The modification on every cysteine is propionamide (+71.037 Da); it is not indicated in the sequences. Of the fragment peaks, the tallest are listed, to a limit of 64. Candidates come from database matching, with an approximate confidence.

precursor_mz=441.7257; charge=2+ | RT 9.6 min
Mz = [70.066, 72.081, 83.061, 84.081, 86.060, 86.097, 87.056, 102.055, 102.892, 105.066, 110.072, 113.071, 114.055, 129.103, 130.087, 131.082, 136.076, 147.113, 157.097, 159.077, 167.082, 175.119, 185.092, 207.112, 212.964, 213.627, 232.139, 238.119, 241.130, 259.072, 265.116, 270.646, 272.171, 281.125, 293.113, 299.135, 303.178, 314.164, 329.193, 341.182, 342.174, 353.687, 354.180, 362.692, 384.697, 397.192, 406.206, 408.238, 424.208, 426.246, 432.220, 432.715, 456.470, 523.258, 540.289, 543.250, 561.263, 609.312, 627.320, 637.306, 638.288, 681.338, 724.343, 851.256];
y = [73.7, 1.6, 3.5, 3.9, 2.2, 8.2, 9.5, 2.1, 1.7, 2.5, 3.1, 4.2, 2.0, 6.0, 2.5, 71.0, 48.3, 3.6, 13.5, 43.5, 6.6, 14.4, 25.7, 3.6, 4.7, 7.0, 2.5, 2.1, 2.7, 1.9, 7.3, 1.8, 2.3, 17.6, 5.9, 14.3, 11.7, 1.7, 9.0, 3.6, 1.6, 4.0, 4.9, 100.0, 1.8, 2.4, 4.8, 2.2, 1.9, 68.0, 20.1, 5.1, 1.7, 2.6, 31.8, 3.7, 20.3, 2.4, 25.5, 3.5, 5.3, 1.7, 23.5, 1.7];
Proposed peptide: ASPSNPPGR
Match probability: 0.99
Modifications: none
Calculated monoisotopic mass: 881.4355 Da
Intensity explained: 71%
Protein's organism: Bos taurus
Residues whose order the peaks leave open: none
Fragment ions: 70.066 Imm-P; 87.056 Imm-N; 131.082 a2; 157.097 int SP-CO; 159.077 b2; 167.082 int SP-H2O; 175.119 y1; 185.092 int SP; 213.627 y4 2+; 232.139 y2; 238.119 b3-H2O; 270.646 y5 2+; 281.125 int PSN-H2O; 299.135 int PSN; 314.164 y6 2+; 329.193 y3; 353.687 y7-H2O 2+; 354.180 y7-NH3 2+; 362.692 y7 2+; 406.206 y8 2+; 408.238 y4-H2O; 426.246 y4; 432.715 precursor-H2O 2+; 523.258 y5-NH3; 540.289 y5; 609.312 y6-H2O; 627.320 y6

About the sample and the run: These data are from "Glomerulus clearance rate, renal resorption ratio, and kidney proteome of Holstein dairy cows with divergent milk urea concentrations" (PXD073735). The material is from Bos taurus. Conditions of this sample: strain: German Holstein; material: kidney cortex and medulla; medium: total mixed ration, 15% crude protein. Enzymatic digestion was performed using trypsin. Source instrument: Q Exactive HF.